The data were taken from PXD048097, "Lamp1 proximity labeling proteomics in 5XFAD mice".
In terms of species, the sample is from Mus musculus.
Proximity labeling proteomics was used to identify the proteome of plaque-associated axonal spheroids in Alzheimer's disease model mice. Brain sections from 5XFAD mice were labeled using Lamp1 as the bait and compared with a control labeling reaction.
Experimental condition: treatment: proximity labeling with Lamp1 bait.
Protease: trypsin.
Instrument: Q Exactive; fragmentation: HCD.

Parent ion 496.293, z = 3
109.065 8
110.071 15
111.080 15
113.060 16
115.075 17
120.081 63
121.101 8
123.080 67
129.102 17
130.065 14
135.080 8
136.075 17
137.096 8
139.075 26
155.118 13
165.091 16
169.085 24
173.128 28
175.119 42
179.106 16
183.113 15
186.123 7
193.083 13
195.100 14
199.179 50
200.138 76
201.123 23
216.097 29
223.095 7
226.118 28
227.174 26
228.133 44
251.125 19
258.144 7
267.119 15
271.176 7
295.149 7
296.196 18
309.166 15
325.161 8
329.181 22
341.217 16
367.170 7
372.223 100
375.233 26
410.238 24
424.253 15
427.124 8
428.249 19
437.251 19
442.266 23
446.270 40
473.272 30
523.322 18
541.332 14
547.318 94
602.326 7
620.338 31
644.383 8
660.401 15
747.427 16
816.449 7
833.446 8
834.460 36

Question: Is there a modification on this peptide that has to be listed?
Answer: No, there is none to report.

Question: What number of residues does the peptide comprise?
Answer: Residues: 13.

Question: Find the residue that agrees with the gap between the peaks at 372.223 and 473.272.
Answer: A gap of 101.049 fits threonine (T), residue mass 101.048.

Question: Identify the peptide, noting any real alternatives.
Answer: NIISLLNVFTPQK (prob. 99%)

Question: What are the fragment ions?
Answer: y3 = 372.223, y4 = 473.272, y5 = 620.338, y7 = 833.446, b2 = 228.133, b3 = 341.217, b4 = 428.249, b5 = 541.332, y1-H2O = 129.102, y2-NH3 = 258.144, y5-H2O = 602.326, b4-H2O = 410.238, b5-H2O = 523.322, a2 = 200.138, immonium F = 120.081

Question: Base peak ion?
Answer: Identity of m/z 372.223: y3 - the last 3 residues (PQK), charge 1+.